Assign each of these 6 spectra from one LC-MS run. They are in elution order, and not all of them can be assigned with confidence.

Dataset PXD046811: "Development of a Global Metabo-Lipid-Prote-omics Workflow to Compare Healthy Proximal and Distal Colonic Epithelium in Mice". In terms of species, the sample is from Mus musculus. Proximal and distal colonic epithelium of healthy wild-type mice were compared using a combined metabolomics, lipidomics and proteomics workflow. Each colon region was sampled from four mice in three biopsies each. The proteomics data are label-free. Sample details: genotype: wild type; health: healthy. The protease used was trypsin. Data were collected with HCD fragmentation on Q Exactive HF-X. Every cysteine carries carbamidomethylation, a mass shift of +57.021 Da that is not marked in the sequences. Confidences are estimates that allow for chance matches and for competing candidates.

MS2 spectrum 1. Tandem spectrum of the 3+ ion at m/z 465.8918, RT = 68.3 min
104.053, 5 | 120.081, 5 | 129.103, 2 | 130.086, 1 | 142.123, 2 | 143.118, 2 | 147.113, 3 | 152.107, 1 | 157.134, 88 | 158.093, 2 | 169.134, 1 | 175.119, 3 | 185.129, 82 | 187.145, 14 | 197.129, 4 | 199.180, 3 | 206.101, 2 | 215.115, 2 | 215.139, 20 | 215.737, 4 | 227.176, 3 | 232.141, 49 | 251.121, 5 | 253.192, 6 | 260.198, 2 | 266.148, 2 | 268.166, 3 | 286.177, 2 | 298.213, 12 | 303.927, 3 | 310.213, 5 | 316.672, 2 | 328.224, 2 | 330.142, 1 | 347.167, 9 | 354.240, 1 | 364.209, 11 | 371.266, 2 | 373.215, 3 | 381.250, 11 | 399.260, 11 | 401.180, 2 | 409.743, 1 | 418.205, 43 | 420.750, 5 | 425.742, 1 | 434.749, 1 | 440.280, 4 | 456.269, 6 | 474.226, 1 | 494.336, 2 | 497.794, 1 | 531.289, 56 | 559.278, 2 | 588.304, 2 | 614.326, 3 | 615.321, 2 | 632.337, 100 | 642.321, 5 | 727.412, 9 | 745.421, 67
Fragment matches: {"147.113": "y1+", "260.198": "y2+", "474.226": "y8++", "559.278": "y10++", "129.103": "y1-H2O+", "130.086": "y1-NH3+", "251.121": "a2+", "104.053": "M immonium", "120.081": "F immonium"}
Peptide call: MFGLMNSHAM[Oxidation]LK (confidence 0.60) / MFGLM[Oxidation]NSHAMLK (confidence 0.30)
The peaks do not settle the modification site.
Protein match: Basement membrane-specific heparan sulfate proteoglycan core protein (Hspg2, Q05793)
Further peaks fit a co-eluting peptide: ALLTLADGR, 2+, precursor 465.28. Ions: y1+ 175.119, b2+ 185.129, y2+ 232.141, b3+ 298.213, y3+ 347.167, b4+ 399.260, y4+ 418.205, y5+ 531.289, y6+ 632.337, y7+ 745.421

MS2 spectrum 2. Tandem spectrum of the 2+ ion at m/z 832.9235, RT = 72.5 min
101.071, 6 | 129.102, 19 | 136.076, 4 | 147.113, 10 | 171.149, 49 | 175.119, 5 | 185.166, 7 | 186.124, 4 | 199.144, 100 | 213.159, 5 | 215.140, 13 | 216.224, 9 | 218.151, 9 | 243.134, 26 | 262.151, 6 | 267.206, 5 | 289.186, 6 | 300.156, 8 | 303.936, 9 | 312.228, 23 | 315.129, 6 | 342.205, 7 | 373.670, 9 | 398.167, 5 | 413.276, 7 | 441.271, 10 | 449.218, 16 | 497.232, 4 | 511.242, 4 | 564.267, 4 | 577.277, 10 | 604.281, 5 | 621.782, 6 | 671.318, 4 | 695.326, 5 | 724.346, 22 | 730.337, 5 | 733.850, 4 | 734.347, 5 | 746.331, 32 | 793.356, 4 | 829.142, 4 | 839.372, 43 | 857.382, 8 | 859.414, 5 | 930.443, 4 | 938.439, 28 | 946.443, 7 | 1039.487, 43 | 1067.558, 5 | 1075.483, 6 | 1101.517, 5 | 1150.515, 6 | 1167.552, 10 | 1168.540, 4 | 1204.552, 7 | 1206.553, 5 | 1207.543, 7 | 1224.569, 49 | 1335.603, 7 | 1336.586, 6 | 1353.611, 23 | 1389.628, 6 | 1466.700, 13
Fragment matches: {"147.113": "y1+", "218.151": "y2+", "289.186": "y3+", "449.218": "y4+", "577.277": "y5+", "724.346": "y6+", "839.372": "y7+", "938.439": "y8+", "1039.487": "y9+", "1167.552": "y10+", "1224.569": "y11+", "1353.611": "y12+", "1466.700": "y13+", "733.850": "y13++", "199.144": "b2+", "312.228": "b3+", "441.271": "b4+", "129.102": "y1-H2O+", "511.242": "y9-H2O++", "1150.515": "y10-NH3+", "1206.553": "y11-H2O+", "1207.543": "y11-NH3+", "604.281": "y11-NH3++", "1335.603": "y12-H2O+", "1336.586": "y12-NH3+", "171.149": "a2+", "413.276": "a4+", "185.166": "int VI-CO", "213.159": "int VI", "215.140": "int IE-CO", "243.134": "int IE", "300.156": "int IEG", "315.129": "int EGQ", "342.205": "int VIE", "101.071": "Q immonium", "734.347": "y13++ 13C"}
Peptide call: VVIEGQTVDFQCAAK (confidence 0.99)
Monoisotopic mass: 1663.8240 Da
Mass error: +5.1 ppm
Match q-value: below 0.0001
Protein match: Peroxidasin homolog (Pxdn, Q3UQ28)

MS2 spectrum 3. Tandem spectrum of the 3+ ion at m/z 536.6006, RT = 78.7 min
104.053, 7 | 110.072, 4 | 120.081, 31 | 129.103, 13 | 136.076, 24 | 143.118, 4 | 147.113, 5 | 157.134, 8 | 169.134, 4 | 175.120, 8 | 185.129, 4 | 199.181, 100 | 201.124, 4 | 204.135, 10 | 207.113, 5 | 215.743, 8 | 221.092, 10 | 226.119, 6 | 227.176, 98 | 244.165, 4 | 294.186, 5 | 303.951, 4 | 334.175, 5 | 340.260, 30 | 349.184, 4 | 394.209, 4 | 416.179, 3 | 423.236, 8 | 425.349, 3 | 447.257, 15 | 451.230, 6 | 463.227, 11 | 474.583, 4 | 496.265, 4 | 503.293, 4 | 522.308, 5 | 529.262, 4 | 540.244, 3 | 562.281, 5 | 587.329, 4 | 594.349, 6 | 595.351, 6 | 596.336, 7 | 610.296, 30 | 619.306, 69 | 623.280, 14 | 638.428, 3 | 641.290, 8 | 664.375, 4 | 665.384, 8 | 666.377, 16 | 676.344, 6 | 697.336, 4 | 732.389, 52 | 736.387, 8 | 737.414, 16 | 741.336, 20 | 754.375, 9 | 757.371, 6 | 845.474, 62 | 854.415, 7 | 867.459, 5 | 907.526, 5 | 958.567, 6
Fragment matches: {"175.120": "y1+", "349.184": "y3+", "463.227": "y4+", "610.296": "y5+", "741.336": "y6+", "854.415": "y7+", "221.092": "b4++", "540.244": "b5+", "641.290": "b6+", "754.375": "b7+", "867.459": "b8+", "676.344": "y12-H2O++", "623.280": "b6-H2O+", "104.053": "M immonium", "110.072": "H immonium", "120.081": "F immonium"}
Peptide call: THDSVTILMFNSSR (confidence 0.99)
Monoisotopic mass: 1606.7773 Da
Mass error: +1.6 ppm
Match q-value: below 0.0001
Protein match: Uridine diphosphate glucose pyrophosphatase NUDT14 (Nudt14, Q9D142)

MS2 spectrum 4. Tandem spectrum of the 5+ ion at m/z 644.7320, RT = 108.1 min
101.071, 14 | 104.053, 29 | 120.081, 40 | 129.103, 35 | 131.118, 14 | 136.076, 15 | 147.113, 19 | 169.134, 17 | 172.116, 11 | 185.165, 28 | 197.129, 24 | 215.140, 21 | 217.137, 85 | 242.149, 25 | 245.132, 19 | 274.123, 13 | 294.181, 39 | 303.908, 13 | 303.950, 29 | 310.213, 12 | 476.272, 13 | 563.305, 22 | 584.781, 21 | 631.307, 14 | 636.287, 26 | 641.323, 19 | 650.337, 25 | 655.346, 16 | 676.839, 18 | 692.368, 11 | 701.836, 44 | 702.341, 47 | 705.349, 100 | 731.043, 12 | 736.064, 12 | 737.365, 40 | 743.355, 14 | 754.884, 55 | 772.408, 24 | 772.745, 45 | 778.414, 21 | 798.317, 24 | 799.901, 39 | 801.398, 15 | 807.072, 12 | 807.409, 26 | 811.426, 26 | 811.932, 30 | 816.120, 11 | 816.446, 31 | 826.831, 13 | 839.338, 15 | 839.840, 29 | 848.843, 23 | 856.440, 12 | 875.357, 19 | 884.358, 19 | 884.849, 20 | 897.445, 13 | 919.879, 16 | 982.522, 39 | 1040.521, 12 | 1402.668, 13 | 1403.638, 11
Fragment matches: {"147.113": "y1+", "584.781": "y10++", "641.323": "y11++", "676.839": "y12++", "705.349": "y13++", "754.884": "y14++", "811.426": "y15++", "1402.668": "b12+", "701.836": "b12++", "799.901": "b14++", "856.440": "b15++", "129.103": "y1-H2O+", "636.287": "b11-H2O++", "242.149": "int GAL", "310.213": "int IPV", "101.071": "Q immonium", "104.053": "M immonium", "120.081": "F immonium", "702.341": "b12++ 13C", "811.932": "y15++ 13C"}
Peptide call: AMESHKDEFTIIPVLVGALSESKEQEFGK (confidence 0.90)
Monoisotopic mass: 3218.6169 Da
Mass error: +2.1 ppm
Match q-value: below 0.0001
Protein match: Protein MEMO1 (Memo1, Q91VH6)

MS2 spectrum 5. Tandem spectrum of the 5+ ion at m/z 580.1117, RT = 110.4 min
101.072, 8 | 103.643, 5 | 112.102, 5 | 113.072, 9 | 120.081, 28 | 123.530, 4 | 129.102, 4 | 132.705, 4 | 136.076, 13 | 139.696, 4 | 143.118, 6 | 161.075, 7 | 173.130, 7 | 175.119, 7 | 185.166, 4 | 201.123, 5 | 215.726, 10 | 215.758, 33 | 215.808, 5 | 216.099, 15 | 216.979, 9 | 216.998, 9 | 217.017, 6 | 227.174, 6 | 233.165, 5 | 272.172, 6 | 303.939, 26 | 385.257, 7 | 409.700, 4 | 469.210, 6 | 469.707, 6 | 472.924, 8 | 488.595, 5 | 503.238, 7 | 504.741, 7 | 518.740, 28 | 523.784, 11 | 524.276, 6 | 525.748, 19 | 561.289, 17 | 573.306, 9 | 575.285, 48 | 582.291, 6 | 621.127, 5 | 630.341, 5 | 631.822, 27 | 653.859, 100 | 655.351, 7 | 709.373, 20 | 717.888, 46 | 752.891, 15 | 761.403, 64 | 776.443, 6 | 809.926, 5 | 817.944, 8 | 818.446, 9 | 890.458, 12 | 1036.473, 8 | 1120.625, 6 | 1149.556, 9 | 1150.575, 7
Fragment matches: {"175.119": "y1+", "272.172": "y2+", "385.257": "y3+", "630.341": "y6+", "890.458": "y8+", "523.784": "y9++", "653.859": "y11++", "717.888": "y12++", "761.403": "y13++", "817.944": "y14++", "469.210": "b7++", "1036.473": "b8+", "518.740": "b8++", "1149.556": "b9+", "575.285": "b9++", "631.822": "b10++", "709.373": "y12-NH3++", "752.891": "y13-NH3++", "173.130": "int LS-CO", "201.123": "int LS", "216.099": "int SQ", "227.174": "int LL", "101.072": "Q immonium", "120.081": "F immonium", "136.076": "Y immonium", "818.446": "y14++ 13C"}
Peptide call: HKYTYEDVLLLSQFIRPYGGMLPR (confidence 0.99)
Monoisotopic mass: 2895.5106 Da
Mass error: +4.0 ppm
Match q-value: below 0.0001
Protein match: Large ribosomal subunit protein mL66 (Mrps18a, Q99N85)

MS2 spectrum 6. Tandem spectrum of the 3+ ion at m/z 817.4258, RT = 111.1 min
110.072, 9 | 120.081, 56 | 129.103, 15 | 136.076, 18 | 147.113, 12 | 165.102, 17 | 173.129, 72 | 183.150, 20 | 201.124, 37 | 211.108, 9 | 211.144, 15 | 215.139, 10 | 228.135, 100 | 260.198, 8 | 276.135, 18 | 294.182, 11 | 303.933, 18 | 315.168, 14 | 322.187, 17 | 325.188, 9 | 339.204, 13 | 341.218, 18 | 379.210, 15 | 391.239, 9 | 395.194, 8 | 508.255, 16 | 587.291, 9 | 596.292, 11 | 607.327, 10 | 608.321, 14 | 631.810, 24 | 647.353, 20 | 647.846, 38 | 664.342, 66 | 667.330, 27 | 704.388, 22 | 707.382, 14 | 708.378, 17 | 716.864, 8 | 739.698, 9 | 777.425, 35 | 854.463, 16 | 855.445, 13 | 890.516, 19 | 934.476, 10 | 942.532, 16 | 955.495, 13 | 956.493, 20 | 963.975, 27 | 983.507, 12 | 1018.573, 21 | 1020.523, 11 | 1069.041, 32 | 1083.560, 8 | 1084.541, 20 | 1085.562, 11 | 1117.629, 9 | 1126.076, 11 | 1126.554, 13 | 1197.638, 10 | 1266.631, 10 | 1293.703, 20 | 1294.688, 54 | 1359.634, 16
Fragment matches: {"322.187": "y2+", "379.210": "y3+", "508.255": "y4+", "607.327": "y5+", "664.342": "y6+", "777.425": "y7+", "890.516": "y8+", "1018.573": "y9+", "1117.629": "y10+", "934.476": "b9+", "596.292": "b11++", "631.810": "b12++", "667.330": "b13++", "716.864": "b14++", "211.108": "b2-H2O+", "587.291": "b11-H2O++", "201.124": "a2+", "341.218": "int VQL", "110.072": "H immonium", "120.081": "F immonium"}
Peptide call: EVGNVHQAVQEAAVQLLGVEGRF (confidence 0.90)
Monoisotopic mass: 2449.2714 Da
Mass error: -6.4 ppm
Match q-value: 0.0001
Protein match: Phenylalanine--tRNA ligase, mitochondrial (Fars2, Q99M01)
Further peaks fit a co-eluting peptide: FQDNFEFVQWFK, 2+, precursor 817.88. Ions: y1+ 147.113, b2+ 276.135, y2+ 294.182, y4+ 608.321, y6+ 854.463, y7+ 983.507, y10+ 1359.634